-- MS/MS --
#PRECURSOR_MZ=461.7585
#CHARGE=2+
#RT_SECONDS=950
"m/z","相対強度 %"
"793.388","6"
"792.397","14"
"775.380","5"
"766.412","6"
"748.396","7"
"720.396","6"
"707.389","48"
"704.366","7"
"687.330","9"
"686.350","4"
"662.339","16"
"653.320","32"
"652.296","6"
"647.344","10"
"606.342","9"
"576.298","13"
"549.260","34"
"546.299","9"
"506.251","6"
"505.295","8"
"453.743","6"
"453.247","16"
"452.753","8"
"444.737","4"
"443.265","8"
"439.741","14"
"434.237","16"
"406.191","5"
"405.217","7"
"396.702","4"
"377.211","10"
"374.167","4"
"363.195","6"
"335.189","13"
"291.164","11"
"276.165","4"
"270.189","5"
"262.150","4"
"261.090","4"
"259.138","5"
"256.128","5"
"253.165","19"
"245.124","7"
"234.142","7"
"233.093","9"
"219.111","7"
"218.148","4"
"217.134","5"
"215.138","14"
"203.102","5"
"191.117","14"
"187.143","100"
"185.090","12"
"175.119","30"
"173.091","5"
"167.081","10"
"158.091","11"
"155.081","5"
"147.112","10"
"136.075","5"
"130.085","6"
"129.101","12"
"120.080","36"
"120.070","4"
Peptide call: IRFETTR, very high
Modifications: none
Chemical formula: C40H67N13O12
Calculated monoisotopic mass: 921.5032 Da
Share of listed intensity explained: 32%
Backbone bonds with an ion: 6 of 6
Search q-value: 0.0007
From protein: FHA domain-containing protein (edc-4, A0A8S4QCB9)
Location: 339-345
Organism: Caenorhabditis elegans
Precursor neutral mass: 921.502 Da
Order not fixed by the main ion series: none
Peak annotations: 120.080 = F immonium | 653.320 = y_5 | 175.119 = y_1 | 253.165 = b_2-NH3 | 453.247 = p-NH3++ | 792.397 = y_6-NH3 | 158.091 = y_1-NH3 | 377.211 = y_3 | 647.344 = b_5 | 546.299 = b_4 | 452.753 = p-H2O++ | 405.217 = y_6++ | 748.396 = b_6 | 720.396 = a_6 | 506.251 = y_4 | 259.138 = y_2-NH3 | 270.189 = b_2 | 396.702 = y_6-NH3++ | 276.165 = y_2

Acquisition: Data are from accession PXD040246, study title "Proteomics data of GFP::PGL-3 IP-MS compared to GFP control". The material is from Caenorhabditis elegans. Sample details: material: embryos; treatment: heat stress (26 °C); extract: GFP-Trap immunoprecipitation. Proteolytic enzyme: trypsin. Acquired on Orbitrap Exploris 480 with HCD.